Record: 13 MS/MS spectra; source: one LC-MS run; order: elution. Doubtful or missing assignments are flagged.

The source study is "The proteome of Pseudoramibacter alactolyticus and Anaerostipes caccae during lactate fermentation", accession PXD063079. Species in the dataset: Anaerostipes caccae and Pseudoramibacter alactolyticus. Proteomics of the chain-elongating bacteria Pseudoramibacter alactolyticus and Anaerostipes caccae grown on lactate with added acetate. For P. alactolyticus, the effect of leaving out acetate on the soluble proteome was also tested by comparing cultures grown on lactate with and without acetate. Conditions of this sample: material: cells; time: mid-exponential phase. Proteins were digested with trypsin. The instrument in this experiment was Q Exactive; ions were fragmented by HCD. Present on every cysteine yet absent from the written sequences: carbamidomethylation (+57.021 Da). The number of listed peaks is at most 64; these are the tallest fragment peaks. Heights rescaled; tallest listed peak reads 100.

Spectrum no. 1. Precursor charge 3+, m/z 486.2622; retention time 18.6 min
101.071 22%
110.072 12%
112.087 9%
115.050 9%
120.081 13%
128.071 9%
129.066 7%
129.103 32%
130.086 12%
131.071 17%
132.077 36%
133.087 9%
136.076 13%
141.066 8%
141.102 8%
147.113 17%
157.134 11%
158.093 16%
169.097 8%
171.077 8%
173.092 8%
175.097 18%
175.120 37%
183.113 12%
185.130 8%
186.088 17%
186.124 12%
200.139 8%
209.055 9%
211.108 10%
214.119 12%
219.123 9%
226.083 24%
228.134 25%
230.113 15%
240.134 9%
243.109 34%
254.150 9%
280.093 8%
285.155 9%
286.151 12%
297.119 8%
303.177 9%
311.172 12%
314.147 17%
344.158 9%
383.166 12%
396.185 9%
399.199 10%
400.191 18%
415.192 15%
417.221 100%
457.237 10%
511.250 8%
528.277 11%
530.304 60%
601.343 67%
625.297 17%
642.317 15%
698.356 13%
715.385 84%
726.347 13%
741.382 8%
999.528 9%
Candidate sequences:
#1 INTQANVNAINQR isolated at M+1 0.99
Calculated mass: 1454.7590 Da
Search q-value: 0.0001
Protein match: Bacterial pre-peptidase domain protein (ANACAC_00641, B0MAR5)
Precursor neutral mass: 1455.765 Da (M+1 peak)
Matched peaks: 175.12 -> y1, 303.18 -> y2, 417.22 -> y3, 530.30 -> y4, 601.34 -> y5, 715.39 -> y6, 999.53 -> y9, 228.13 -> b2, 457.24 -> b4, 528.28 -> b5, 642.32 -> b6, 741.38 -> b7, 158.09 -> y1-NH3, 286.15 -> y2-NH3, 400.19 -> y3-NH3, 698.36 -> y6-NH3, 211.11 -> b2-NH3, 311.17 -> b3-H2O, 511.25 -> b5-NH3, 625.30 -> b6-NH3, 200.14 -> a2, 157.13 -> internal AI-CO, 185.13 -> internal AI, 186.09 -> internal AN, 186.12 -> internal NV-CO, 214.12 -> internal NV, 230.11 -> internal TQ, 243.11 -> internal NQ, 285.16 -> internal ANV, 314.15 -> internal QAN, 344.16 -> internal NTQ, 399.20 -> internal ANVN, 415.19 -> internal NTQA, 101.07 -> immonium Q, 112.09 -> immonium R-NH3

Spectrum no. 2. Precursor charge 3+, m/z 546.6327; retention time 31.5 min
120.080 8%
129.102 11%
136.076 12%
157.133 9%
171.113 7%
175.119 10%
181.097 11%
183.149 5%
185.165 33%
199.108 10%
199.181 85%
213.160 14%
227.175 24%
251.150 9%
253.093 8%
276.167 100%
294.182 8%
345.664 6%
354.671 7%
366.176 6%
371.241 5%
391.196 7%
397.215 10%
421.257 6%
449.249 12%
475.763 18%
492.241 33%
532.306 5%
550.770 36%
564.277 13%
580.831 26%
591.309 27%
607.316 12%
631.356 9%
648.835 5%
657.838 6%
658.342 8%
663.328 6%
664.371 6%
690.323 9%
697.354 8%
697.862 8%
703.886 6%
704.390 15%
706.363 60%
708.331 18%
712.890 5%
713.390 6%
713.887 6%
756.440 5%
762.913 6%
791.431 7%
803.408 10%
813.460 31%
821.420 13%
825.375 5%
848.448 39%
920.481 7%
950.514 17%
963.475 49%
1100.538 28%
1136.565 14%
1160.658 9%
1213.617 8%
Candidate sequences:
#1 ILPTLHN[Deamidated]GSIVTDTR 0.99
Calculated mass: 1636.8784 Da
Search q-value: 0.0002
Protein match: Butyryl-CoA:acetate CoA-transferase (ANACAC_01149, B0MC58)
Precursor neutral mass: 1636.876 Da
Matched peaks: 175.12 -> y1, 276.17 -> y2, 391.20 -> y3, 492.24 -> y4, 591.31 -> y5, 704.39 -> y6, 791.43 -> y7, 848.45 -> y8, 963.48 -> y9, 1100.54 -> y10, 550.77 -> y10++, 1213.62 -> y11, 607.32 -> y11++, 657.84 -> y12++, 706.36 -> y13++, 762.91 -> y14++, 227.18 -> b2, 648.84 -> y12-H2O++, 697.35 -> y13-H2O++, 199.18 -> a2, 171.11 -> internal PT-CO, 181.10 -> internal PT-H2O, 185.17 -> internal IV-CO, 199.11 -> internal PT, 213.16 -> internal IV, 251.15 -> internal LH, 253.09 -> internal HN[Deamidated], 366.18 -> internal LHN[Deamidated], 449.25 -> internal PTLH, 564.28 -> internal PTLHN[Deamidated], 658.34 -> y12++ iso1, 697.86 -> y13-H2O++ iso1

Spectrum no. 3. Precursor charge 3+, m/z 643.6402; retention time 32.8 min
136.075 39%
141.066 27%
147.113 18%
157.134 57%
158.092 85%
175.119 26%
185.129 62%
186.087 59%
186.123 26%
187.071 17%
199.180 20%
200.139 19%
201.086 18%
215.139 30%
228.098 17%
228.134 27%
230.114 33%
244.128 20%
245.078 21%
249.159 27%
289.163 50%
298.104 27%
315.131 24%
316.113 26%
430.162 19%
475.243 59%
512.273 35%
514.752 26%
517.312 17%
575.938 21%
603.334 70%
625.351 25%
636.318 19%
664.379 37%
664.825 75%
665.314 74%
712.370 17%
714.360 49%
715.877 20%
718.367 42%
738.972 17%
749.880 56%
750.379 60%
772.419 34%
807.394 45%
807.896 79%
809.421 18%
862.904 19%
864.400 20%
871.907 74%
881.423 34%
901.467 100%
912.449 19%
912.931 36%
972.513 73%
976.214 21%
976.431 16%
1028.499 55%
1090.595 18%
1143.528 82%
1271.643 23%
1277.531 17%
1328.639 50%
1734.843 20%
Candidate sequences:
#1 NAEDAVGKDFYDKWGGR isolated at M+1 0.99
Calculated mass: 1926.8860 Da
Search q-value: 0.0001
Protein match: Haloacid dehalogenase-like hydrolase (ANACAC_00561, B0MAI6)
Precursor neutral mass: 1927.899 Da (M+1 peak)
Matched peaks: 175.12 -> y1, 289.16 -> y3, 475.24 -> y4, 603.33 -> y5, 718.37 -> y6, 881.42 -> y7, 1028.50 -> y8, 514.75 -> y8++, 1143.53 -> y9, 636.32 -> y10++, 1328.64 -> y11, 664.83 -> y11++, 714.36 -> y12++, 749.88 -> y13++, 807.39 -> y14++, 871.91 -> y15++, 186.09 -> b2, 315.13 -> b3, 430.16 -> b4, 864.40 -> y7-NH3, 862.90 -> y15-H2O++, 298.10 -> b3-NH3, 158.09 -> a2, 186.12 -> internal GK, 187.07 -> internal DA, 201.09 -> internal AE, 228.13 -> internal AVG, 244.13 -> internal KD, 245.08 -> internal ED, 316.11 -> internal AED, 136.08 -> immonium Y, 750.38 -> y13++ iso1, 807.90 -> y14++ iso1

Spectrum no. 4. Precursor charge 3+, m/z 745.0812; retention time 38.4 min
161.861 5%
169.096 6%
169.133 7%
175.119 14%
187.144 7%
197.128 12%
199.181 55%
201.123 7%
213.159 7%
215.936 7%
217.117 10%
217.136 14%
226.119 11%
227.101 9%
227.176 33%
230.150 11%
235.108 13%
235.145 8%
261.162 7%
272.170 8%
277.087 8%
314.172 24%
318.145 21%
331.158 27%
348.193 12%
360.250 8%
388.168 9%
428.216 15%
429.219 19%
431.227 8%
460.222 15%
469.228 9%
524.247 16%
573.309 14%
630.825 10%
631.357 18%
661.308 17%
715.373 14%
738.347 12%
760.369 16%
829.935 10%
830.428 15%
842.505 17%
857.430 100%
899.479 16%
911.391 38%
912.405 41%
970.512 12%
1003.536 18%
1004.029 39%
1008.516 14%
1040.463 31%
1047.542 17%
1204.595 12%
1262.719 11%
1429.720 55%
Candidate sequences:
#1 LIYALTKPQYAIPVHGEYR isolated at M+1 0.99
Calculated mass: 2231.2103 Da
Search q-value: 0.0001
Protein match: Ribonuclease J (rnj, B0MDY6)
Precursor neutral mass: 2232.222 Da (M+1 peak)
Matched peaks: 175.12 -> y1, 524.25 -> y4, 661.31 -> y5, 331.16 -> y5++, 760.37 -> y6, 857.43 -> y7, 429.22 -> y7++, 970.51 -> y8, 1204.60 -> y10, 1429.72 -> y12, 715.37 -> y12++, 829.94 -> y14++, 1003.54 -> y17++, 227.18 -> b2, 1262.72 -> b11, 199.18 -> a2, 169.13 -> internal PV-CO, 197.13 -> internal PV, 226.12 -> internal PQ, 230.15 -> internal TK, 235.11 -> internal YA, 348.19 -> internal IYA, 460.22 -> internal PQYA, 1004.03 -> y17++ iso1

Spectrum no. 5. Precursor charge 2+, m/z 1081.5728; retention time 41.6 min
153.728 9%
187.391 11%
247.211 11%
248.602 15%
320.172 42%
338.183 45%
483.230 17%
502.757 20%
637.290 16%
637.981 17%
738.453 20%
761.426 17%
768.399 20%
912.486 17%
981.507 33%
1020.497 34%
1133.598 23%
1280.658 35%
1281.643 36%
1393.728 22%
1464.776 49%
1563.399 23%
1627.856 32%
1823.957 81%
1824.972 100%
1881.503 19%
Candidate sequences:
#1 ISHPVYALFIGSDIKEESR isolated at M+1 0.90
Calculated mass: 2160.1215 Da
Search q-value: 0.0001
Protein match: Electron transfer flavoprotein FAD-binding domain protein (etfA, B0MCR0)
Precursor neutral mass: 2161.131 Da (M+1 peak)
Matched peaks: 761.43 -> y6, 1020.50 -> y9, 1133.60 -> y10, 1280.66 -> y11, 1393.73 -> y12, 1464.78 -> y13, 1627.86 -> y14, 1823.96 -> y16, 912.49 -> y16++, 338.18 -> b3, 768.40 -> b7, 320.17 -> b3-H2O, 1824.97 -> y16 iso1

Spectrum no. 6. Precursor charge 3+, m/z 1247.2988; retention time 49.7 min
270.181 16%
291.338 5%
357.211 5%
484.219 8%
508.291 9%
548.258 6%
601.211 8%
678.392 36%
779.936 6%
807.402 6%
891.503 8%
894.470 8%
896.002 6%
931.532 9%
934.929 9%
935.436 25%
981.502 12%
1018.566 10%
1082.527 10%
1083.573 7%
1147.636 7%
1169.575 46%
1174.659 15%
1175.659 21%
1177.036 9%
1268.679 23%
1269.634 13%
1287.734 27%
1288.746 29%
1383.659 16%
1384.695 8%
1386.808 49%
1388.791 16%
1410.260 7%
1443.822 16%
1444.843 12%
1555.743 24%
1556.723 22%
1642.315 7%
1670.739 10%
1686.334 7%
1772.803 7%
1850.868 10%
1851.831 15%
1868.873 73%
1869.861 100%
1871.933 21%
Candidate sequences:
#1 GVLVSPTVHGNLIVGPNSQPTDGDDVSTSTDGLSFVR isolated at M+2 0.80
#2 GVLVSPTVHGNLIVGPN[Deamidated]SQPTDGDDVSTSTDGLSFVR isolated at M+1 0.05
Either deamidation, or the instrument picked a heavier isotope.
Protein match: FAD dependent oxidoreductase (ANACAC_02731, B0MGL3)
Precursor neutral mass: 3738.875 Da (M+2 peak)
Matched peaks (top candidate): 508.29 -> y4, 678.39 -> y6, 894.47 -> y8, 981.50 -> y9, 1082.53 -> y10, 1169.58 -> y11, 1383.66 -> y13, 1555.74 -> y15, 1670.74 -> y16, 1868.87 -> y18, 934.93 -> y18++, 270.18 -> b3, 1174.66 -> b12, 1287.73 -> b13, 1386.81 -> b14, 1443.82 -> b15, 1850.87 -> y18-H2O, 1851.83 -> y18-NH3, 1083.57 -> b22-NH3++, 601.21 -> internal PTDGDD, 935.44 -> y18++ iso1, 1175.66 -> b12 iso1, 1288.75 -> b13 iso1, 1869.86 -> y18 iso1

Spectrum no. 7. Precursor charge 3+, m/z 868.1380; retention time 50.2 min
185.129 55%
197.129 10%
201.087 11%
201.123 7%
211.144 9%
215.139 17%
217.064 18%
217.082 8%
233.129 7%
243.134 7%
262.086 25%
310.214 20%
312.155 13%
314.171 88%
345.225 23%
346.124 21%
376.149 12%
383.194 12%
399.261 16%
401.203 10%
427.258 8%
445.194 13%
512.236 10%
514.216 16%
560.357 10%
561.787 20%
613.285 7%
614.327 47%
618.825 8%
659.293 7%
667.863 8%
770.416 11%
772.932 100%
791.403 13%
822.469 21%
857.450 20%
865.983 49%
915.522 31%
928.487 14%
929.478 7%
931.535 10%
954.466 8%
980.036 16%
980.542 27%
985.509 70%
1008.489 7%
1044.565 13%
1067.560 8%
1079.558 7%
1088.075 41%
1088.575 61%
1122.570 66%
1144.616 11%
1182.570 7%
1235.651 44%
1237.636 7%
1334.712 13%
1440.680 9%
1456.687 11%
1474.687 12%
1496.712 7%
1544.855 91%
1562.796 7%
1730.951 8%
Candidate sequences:
#1 LAEISEEVSVPLVLHGASGVPGDAVR isolated at M+1 0.99
Calculated mass: 2600.3810 Da
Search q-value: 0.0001
Protein match: tagatose-bisphosphate aldolase (gatY, B0MEG7)
Precursor neutral mass: 2601.392 Da (M+1 peak)
Matched peaks: 345.23 -> y3, 614.33 -> y6, 770.42 -> y8, 857.45 -> y9, 928.49 -> y10, 985.51 -> y11, 1122.57 -> y12, 561.79 -> y12++, 1235.65 -> y13, 1334.71 -> y14, 667.86 -> y14++, 1544.86 -> y16, 772.93 -> y16++, 822.47 -> y17++, 1730.95 -> y18, 865.98 -> y18++, 915.52 -> y19++, 980.04 -> y20++, 1044.57 -> y21++, 1088.08 -> y22++, 1144.62 -> y23++, 185.13 -> b2, 314.17 -> b3, 427.26 -> b4, 1079.56 -> y22-NH3++, 399.26 -> a4, 197.13 -> internal VP, 201.09 -> internal AE, 201.12 -> internal IS, 211.14 -> internal PL, 215.14 -> internal EI-CO, 217.08 -> internal SE, 243.13 -> internal EI, 310.21 -> internal VPL, 346.12 -> internal SEE, 401.20 -> internal AEIS, 445.19 -> internal SEEV, 560.36 -> internal PLVLH, 980.54 -> y20++ iso1, 1088.58 -> y22++ iso1

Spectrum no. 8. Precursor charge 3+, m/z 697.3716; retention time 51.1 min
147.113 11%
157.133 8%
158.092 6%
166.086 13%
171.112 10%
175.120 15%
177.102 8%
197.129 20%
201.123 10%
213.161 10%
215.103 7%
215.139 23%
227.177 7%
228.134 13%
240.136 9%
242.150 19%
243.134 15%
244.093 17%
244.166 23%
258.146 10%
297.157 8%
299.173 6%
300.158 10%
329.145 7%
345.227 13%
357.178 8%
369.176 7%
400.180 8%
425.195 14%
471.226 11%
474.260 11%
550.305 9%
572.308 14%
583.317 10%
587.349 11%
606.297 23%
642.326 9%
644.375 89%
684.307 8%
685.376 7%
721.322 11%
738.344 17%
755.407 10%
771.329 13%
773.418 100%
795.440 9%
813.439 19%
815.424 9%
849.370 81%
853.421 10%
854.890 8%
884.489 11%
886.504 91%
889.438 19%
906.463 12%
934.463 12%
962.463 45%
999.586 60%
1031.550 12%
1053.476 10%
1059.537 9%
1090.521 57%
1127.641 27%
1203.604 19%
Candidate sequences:
#1 KGEYGADQIQILEGLEAVR isolated at M+1 0.99
Calculated mass: 2088.0851 Da
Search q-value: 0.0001
Protein match: DNA gyrase subunit B (gyrB, B0MGR6)
Precursor neutral mass: 2089.093 Da (M+1 peak)
Matched peaks: 175.12 -> y1, 345.23 -> y3, 587.35 -> y5, 644.38 -> y6, 773.42 -> y7, 886.50 -> y8, 999.59 -> y9, 1127.64 -> y10, 606.30 -> b6, 721.32 -> b7, 849.37 -> b8, 425.20 -> b8++, 962.46 -> b9, 1090.52 -> b10, 1203.60 -> b11, 158.09 -> y1-NH3, 755.41 -> y7-H2O, 297.16 -> b3-H2O, 934.46 -> a9, 171.11 -> internal GL, 215.14 -> internal LE-CO, 227.18 -> internal IL, 242.15 -> internal QI, 243.13 -> internal LE, 244.09 -> internal DQ, 300.16 -> internal LEG, 357.18 -> internal DQI

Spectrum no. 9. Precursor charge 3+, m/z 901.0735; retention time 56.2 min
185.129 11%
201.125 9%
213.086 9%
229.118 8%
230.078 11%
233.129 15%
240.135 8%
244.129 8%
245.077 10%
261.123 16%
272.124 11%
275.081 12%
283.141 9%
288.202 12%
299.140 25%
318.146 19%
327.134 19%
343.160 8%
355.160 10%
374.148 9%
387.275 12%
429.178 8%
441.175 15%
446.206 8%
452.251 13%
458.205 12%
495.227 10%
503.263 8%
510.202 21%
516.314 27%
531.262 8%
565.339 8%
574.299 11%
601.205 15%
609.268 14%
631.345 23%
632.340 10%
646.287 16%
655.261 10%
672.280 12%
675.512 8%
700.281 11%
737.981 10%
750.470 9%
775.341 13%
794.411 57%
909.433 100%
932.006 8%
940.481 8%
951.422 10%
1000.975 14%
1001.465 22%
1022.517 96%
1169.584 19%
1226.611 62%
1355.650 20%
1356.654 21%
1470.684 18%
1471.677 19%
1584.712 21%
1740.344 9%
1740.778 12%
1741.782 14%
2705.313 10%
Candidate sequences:
#1 YYNCVPYGVNDEGFLDYDEVLR isolated at M+1 0.99
Calculated mass: 2699.1850 Da
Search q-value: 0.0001
Protein match: Serine hydroxymethyltransferase (glyA, B0MCR5)
Precursor neutral mass: 2700.199 Da (M+1 peak)
Matched peaks: 288.20 -> y2, 387.28 -> y3, 516.31 -> y4, 631.35 -> y5, 794.41 -> y6, 909.43 -> y7, 1022.52 -> y8, 1169.58 -> y9, 1226.61 -> y10, 1355.65 -> y11, 1470.68 -> y12, 1584.71 -> y13, 1740.78 -> y15, 1000.98 -> y17++, 327.13 -> b2, 441.18 -> b3, 601.21 -> b4, 700.28 -> b5, 446.21 -> y7-H2O++, 299.14 -> a2, 672.28 -> a5, 201.13 -> internal LD-CO, 229.12 -> internal LD, 230.08 -> internal ND, 233.13 -> internal PY-CO, 245.08 -> internal DE, 261.12 -> internal PY, 275.08 -> internal NC, 318.15 -> internal PYG, 374.15 -> internal NCV, 646.29 -> internal PYGVND, 1356.65 -> y11 iso1, 1471.68 -> y12 iso1, 1741.78 -> y15 iso1

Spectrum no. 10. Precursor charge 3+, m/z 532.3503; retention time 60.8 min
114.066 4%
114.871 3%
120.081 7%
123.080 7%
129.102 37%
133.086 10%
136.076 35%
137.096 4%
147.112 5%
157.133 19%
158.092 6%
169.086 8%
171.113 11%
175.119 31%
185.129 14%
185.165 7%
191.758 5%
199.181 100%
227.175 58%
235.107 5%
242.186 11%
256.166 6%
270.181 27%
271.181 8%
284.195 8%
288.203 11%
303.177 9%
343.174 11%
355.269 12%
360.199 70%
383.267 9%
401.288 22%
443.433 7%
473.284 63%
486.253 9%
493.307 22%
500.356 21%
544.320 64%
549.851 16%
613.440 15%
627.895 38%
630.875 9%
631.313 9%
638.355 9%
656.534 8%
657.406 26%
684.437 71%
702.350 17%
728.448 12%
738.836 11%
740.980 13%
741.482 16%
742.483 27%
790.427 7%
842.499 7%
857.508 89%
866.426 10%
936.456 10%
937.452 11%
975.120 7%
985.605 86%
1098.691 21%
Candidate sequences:
#1 LLLGVIKDELVLIR isolated at M+1 0.99
Calculated mass: 1593.0229 Da
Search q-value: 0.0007
Protein match: DNA gyrase subunit A (gyrA, B0MGR7)
Precursor neutral mass: 1594.029 Da (M+1 peak)
Matched peaks: 175.12 -> y1, 288.20 -> y2, 401.29 -> y3, 500.36 -> y4, 613.44 -> y5, 742.48 -> y6, 857.51 -> y7, 985.61 -> y8, 493.31 -> y8++, 1098.69 -> y9, 549.85 -> y9++, 627.90 -> y11++, 684.44 -> y12++, 740.98 -> y13++, 227.18 -> b2, 158.09 -> y1-NH3, 271.18 -> y2-NH3, 199.18 -> a2, 171.11 -> internal LG, 242.19 -> internal IK, 270.18 -> internal LGV, 284.20 -> internal LLG, 383.27 -> internal LLGV, 741.48 -> y13++ iso1

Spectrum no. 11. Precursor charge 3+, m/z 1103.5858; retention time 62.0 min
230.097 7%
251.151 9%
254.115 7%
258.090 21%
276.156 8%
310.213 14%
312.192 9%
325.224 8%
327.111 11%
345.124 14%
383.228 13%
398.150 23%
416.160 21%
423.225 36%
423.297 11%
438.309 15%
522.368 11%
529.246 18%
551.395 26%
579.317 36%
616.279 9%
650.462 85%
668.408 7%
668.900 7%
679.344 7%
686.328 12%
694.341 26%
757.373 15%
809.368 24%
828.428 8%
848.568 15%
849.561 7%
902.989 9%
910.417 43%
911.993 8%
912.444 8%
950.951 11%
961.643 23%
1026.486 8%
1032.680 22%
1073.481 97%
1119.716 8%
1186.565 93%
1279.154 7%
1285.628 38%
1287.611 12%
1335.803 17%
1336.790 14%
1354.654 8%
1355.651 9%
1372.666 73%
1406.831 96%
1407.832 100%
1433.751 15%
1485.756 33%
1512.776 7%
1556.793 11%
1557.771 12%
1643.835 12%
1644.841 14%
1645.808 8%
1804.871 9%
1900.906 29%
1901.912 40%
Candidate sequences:
#1 KPVIIVPTIASTDAPCSALSVIYTDDGVFEK isolated at M+2 0.99
Calculated mass: 3305.7105 Da
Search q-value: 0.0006
Protein match: Glycerol dehydrogenase (ANACAC_02454, B0MFB9)
Precursor neutral mass: 3307.736 Da (M+2 peak)
Matched peaks: 276.16 -> y2, 423.23 -> y3, 579.32 -> y5, 694.34 -> y6, 809.37 -> y7, 910.42 -> y8, 1073.48 -> y9, 1186.57 -> y10, 1285.63 -> y11, 1372.67 -> y12, 1485.76 -> y13, 1556.79 -> y14, 1643.84 -> y15, 1900.91 -> y17, 950.95 -> y17++, 325.22 -> b3, 438.31 -> b4, 551.40 -> b5, 650.46 -> b6, 848.57 -> b8, 961.64 -> b9, 1032.68 -> b10, 1119.72 -> b11, 1335.80 -> b13, 668.41 -> b13++, 1406.83 -> b14, 1354.65 -> y12-H2O, 1355.65 -> y12-NH3, 902.99 -> b18-NH3++, 1433.75 -> b28-H2O++, 230.10 -> internal PC-CO, 258.09 -> internal PC, 310.21 -> internal PVI, 312.19 -> internal PTI, 327.11 -> internal PCS-H2O, 345.12 -> internal PCS, 383.23 -> internal PTIA, 416.16 -> internal APCS, 423.30 -> internal PVII, 522.37 -> internal PVIIV, 529.25 -> internal PCSAL, 616.28 -> internal PCSALS, 1407.83 -> b14 iso1, 1644.84 -> y15 iso1, 1901.91 -> y17 iso1

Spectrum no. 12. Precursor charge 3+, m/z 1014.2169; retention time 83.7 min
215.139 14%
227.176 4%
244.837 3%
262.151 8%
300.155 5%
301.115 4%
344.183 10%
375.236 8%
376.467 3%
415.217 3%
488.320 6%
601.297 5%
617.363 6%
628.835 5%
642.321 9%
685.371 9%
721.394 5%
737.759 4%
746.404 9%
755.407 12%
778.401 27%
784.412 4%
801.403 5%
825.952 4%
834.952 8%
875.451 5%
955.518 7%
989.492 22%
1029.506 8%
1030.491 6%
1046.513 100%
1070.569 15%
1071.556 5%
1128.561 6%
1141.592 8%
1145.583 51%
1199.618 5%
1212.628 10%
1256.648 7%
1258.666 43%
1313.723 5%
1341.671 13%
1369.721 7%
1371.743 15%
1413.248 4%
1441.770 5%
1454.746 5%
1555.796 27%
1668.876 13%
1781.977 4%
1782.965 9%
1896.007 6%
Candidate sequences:
#1 TLEAADTVLREGIADIILVGNEEEILSR isolated at M+1 0.99
Calculated mass: 3038.6136 Da
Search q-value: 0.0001
Protein match: Phosphate acetyltransferase (pta, B0M9X1)
Precursor neutral mass: 3039.629 Da (M+1 peak)
Matched peaks: 262.15 -> y2, 375.24 -> y3, 488.32 -> y4, 617.36 -> y5, 746.40 -> y6, 875.45 -> y7, 989.49 -> y8, 1046.51 -> y9, 1145.58 -> y10, 1258.67 -> y11, 1371.74 -> y12, 1413.25 -> y26++, 215.14 -> b2, 344.18 -> b3, 415.22 -> b4, 801.40 -> b8, 1199.62 -> b11, 1256.65 -> b12, 628.84 -> b12++, 1369.72 -> b13, 685.37 -> b13++, 1555.80 -> b15, 778.40 -> b15++, 1668.88 -> b16, 834.95 -> b16++, 1781.98 -> b17, 1128.56 -> y10-NH3, 227.18 -> internal II, 300.16 -> internal EGI, 301.12 -> internal GNE

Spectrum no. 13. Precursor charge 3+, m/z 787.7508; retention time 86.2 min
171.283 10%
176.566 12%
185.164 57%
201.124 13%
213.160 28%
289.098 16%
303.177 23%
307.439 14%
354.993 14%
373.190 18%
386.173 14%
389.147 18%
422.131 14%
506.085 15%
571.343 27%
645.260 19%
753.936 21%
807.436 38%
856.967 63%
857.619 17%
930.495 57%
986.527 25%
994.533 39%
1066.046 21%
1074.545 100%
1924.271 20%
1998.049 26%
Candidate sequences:
#1 VICQFVEDIDRVVEIIEQR isolated at M+1 0.90
Calculated mass: 2359.2206 Da
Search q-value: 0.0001
Protein match: RelA/SpoT domain protein (ANACAC_01887, B0ME92)
Precursor neutral mass: 2360.231 Da (M+1 peak)
Matched peaks: 303.18 -> y2, 571.34 -> y9++, 807.44 -> y13++, 856.97 -> y14++, 930.50 -> y15++, 994.53 -> y16++, 1074.55 -> y17++, 213.16 -> b2, 373.19 -> b3, 1066.05 -> y17-NH3++, 185.16 -> a2, 289.10 -> internal CQ